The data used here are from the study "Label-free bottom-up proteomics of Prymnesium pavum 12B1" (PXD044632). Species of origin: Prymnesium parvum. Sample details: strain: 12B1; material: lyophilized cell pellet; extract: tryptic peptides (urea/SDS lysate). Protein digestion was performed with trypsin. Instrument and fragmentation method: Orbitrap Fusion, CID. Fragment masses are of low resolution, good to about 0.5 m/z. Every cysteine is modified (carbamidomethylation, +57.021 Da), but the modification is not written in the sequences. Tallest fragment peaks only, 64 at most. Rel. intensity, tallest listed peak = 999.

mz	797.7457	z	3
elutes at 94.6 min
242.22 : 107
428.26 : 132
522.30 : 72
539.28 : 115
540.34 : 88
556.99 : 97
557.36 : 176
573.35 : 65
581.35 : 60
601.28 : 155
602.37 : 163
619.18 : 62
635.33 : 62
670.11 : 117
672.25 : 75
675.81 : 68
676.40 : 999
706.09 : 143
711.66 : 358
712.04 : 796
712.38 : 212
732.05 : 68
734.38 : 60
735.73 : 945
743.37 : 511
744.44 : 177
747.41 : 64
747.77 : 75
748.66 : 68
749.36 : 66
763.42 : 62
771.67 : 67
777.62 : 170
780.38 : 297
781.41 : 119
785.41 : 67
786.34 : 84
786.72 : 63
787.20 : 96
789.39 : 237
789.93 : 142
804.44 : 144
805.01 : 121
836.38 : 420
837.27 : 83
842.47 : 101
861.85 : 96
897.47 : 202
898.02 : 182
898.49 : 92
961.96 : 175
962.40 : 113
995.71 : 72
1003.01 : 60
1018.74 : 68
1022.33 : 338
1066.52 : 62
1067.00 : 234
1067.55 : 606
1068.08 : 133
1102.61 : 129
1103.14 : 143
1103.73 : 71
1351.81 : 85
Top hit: TSAPLEADIRPLCSTGSILYAR
Est. probability: 90%
Other contenders: none in contention
Formula: C103H171N29O34S
Calculated monoisotopic mass: 2390.2264 Da
Explained intensity: 14%
Backbone bonds with an ion: 7 of 21
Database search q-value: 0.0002
Protein: inorganic diphosphatase (AB1Y20_002142, A0AB34JAU1)
Observed mass: 2390.215 Da
Residues the ladder does not order: T1-A3, P4-L5, I9-S17, L19-R22
Labelled peaks: b3-H2O (242.22), y4 (522.30), b6-H2O (581.35), y5 (635.33), y19^3 (711.66), b8 (785.41), y14^2 (804.44), y15^2 (861.85), y16^2 (897.47), y17^2 (961.96), y19^2 (1067.00)